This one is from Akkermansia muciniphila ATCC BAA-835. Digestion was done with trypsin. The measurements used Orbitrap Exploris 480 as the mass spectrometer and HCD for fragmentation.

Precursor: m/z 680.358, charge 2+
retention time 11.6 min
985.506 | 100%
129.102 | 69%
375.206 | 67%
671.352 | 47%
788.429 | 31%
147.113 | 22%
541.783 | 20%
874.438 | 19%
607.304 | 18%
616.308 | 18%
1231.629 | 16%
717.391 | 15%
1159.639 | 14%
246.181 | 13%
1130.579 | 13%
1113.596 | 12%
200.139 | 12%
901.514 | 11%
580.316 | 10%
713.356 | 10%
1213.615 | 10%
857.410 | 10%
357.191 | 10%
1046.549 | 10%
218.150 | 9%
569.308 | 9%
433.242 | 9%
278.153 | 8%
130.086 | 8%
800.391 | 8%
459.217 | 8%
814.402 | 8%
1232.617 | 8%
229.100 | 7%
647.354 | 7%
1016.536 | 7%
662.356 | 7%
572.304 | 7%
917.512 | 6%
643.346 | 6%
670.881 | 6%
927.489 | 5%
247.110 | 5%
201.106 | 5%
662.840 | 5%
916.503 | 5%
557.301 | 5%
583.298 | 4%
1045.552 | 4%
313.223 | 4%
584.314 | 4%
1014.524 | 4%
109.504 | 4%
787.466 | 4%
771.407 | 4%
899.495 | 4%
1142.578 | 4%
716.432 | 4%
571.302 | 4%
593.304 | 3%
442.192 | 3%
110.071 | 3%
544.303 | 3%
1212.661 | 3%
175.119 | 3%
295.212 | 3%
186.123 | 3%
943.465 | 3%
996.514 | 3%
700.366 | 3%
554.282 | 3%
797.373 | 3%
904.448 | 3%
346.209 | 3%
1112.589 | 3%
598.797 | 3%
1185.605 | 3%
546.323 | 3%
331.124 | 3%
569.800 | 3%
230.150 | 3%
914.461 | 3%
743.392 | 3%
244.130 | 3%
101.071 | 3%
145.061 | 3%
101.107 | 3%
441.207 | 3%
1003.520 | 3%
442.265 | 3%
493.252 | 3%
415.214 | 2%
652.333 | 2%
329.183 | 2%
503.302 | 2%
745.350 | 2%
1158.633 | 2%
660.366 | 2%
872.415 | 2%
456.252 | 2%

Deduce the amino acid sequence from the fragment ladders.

The precursor sits at m/z 680.358 with charge 2+, so the neutral mass is 1358.701 Da.

y series, read from the C-terminus, beginning at water plus a proton (19.018):
y1 147.113: +128.095 = K
y2 278.153: +131.040 = M
y3 375.206: +97.053 = P
y4 503.302: +128.096 = K
y6 647.354: +144.052 = possibly G + S
y8 904.448: +257.094 = possibly E + Q
y9 1003.520: +99.072 = V
Spacing between the final y ion and MH+: 356.19 = a gap, not read here

b series, read from the N-terminus, beginning at a proton (1.007):
b ion 357.191: +356.184 = a gap, not read here
b ion 456.252: +99.061 = V
b ion 584.314: +128.062 = Q
b ion 713.356: +129.042 = E
b ion 800.391: +87.035 = S
b ion 857.410: +57.019 = G
b ion 985.506: +128.096 = K
Final b -> MH+ less water: 356.19 = a gap, not read here

Partial sequence: <gap 356.184>VQESGKPMK.

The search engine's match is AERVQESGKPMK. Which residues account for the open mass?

356.184 Da is AER, whose residues add up to 356.181.
The whole peptide comes to 1358.698 Da, against 1358.701 measured.

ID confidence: 0.99
Peak identities: imm(Q) 101.071 | imm(K) 101.107 | y(1)-H2O 129.102 | y(1)-NH3 130.086 | int SG 145.061 | y(1) 147.113 | int GK 186.123 | int PM-CO 201.106 | int PM 229.100 | y(2) 278.153 | b(3) 357.191 | y(3) 375.206 | b(4) 456.252 | b(9)²⁺ 493.252 | y(4) 503.302 | b(10)²⁺ 541.783 | y(10)²⁺ 580.316 | b(5) 584.314 | b(11)-NH3²⁺ 598.797 | b(11)²⁺ 607.304 | y(6) 647.354 | prec-H2O²⁺ 671.352 | b(6) 713.356 | b(7) 800.391 | b(8) 857.410 | y(8) 904.448 | b(9) 985.506 | y(9) 1003.520